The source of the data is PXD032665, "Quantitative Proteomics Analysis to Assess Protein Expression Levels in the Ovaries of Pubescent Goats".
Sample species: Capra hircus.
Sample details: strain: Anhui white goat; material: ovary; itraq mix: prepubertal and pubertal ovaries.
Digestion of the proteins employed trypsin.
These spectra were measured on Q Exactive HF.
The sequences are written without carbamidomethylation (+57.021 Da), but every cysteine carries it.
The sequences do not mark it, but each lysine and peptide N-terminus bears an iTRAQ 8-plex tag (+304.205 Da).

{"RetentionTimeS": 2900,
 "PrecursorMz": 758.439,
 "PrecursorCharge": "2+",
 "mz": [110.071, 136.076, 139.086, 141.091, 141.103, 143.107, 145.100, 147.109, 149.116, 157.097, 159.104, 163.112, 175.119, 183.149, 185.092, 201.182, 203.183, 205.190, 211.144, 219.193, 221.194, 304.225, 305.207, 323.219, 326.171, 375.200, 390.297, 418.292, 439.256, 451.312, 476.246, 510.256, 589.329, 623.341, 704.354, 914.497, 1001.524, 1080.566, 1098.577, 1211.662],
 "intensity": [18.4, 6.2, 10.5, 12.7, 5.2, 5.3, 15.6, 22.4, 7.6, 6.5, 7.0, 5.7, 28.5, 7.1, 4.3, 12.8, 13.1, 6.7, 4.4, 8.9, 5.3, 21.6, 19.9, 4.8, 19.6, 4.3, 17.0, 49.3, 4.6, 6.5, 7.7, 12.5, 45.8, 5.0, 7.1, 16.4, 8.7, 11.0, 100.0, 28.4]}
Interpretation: LPSPLDITAER (prob. 99%)
Calculated monoisotopic mass: 1514.8611 Da
Share of listed intensity explained: 60%
Bonds covered: 8 of 10
Measured neutral mass: 1514.863 Da
Stretches of unproven order: P4-L5, A9-E10
Annotation:
y10	1098.58
b1	418.29
y5	589.33
y1	175.12
int. PLD	326.17
a1	390.30
y8	914.50
int. PSPLD	510.26
y10-H2O	1080.57
y9	1001.52
y4	476.25
y6	704.35
int. PL-CO	183.15
int. PS-CO	157.10
int. PSPLDI	623.34
int. PLDI	439.26
int. PL	211.14
y3	375.20
int. PS	185.09